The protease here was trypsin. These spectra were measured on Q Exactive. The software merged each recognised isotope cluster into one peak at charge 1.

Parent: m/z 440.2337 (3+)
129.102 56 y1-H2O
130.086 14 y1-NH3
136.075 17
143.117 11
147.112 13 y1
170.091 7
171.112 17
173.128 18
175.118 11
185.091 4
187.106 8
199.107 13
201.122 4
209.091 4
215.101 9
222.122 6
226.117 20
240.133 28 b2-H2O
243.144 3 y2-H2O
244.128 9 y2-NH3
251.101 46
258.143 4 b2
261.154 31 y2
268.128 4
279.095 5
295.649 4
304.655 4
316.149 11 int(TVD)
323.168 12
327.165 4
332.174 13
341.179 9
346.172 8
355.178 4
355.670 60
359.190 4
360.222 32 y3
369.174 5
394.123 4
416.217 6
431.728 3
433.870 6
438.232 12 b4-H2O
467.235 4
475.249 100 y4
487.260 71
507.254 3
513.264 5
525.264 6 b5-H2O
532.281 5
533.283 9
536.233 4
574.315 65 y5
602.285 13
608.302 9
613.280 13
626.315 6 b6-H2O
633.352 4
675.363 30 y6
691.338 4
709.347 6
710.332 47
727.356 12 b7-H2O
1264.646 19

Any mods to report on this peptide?
Negative.

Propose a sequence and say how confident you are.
{"EKPTSTTVDVNK": "98%"}

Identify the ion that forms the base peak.
m/z 475.249 is labelled y4, which refers to the last 4 residues (DVNK), charge 1+.

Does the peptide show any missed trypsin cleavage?
No, none.